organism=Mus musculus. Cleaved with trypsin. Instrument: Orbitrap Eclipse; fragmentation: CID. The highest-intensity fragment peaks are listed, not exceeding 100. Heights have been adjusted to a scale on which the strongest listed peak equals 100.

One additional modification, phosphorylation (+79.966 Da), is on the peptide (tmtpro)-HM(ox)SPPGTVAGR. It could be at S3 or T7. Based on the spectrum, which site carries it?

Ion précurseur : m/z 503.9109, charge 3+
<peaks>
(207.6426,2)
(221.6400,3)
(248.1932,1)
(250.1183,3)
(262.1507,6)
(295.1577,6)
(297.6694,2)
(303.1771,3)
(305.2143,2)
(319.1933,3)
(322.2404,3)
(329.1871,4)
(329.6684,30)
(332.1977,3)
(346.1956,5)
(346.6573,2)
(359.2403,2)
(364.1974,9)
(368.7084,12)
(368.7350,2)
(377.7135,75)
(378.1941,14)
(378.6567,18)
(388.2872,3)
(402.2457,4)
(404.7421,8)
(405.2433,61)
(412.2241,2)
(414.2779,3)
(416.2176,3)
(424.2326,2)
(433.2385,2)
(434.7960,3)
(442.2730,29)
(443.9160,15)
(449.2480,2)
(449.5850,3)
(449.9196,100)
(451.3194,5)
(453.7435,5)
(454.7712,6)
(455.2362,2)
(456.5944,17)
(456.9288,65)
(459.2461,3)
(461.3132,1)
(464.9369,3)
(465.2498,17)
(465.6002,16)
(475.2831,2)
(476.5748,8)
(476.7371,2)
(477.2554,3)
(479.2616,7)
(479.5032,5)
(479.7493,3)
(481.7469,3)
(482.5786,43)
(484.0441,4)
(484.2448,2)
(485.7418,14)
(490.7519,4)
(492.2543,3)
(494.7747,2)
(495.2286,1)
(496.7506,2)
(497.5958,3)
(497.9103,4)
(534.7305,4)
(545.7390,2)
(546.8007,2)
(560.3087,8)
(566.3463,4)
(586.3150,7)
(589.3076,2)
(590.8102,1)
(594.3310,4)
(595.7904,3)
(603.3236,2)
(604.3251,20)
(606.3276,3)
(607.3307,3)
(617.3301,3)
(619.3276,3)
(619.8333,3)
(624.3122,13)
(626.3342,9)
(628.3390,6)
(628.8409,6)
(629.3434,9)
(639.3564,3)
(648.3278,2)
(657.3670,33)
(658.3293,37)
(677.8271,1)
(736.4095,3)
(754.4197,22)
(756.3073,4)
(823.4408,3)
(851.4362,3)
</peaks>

Agreement with y8++ at 377.7135, y7 at 657.3670 and y8 at 754.4197 is found for S3 but not for T7. Result: site S3, (tmtpro)-HM(ox)S(ph)PPGTVAGR.

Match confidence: almost certain, 99%
Peaks accounted for:
ion	m/z
b1++	221.6400
b2++	295.1577
y3	303.1771
tag ion	305.2143
y7++	329.1871
b3-H3PO4++	329.6684
y8-H2O++	368.7084
y8++	377.7135
b4-H3PO4++	378.1941
b3++	378.6567
y4	402.2457
y9-H3PO4++	412.2241
a1	414.2779
b1	442.2730
b6-H3PO4++	455.2362
precursor-CH4SO+++	482.5786
y10-H3PO4++	485.7418
precursor-H2O+++	497.9103
y10++	534.7305
b7-H2O++	545.7390
y6	560.3087
b2	589.3076
b9-H3PO4++	590.8102
y7-H2O	639.3564
y7	657.3670
b3-H3PO4	658.3293
y8-H2O	736.4095
y8	754.4197
b3	756.3073
y9-H3PO4	823.4408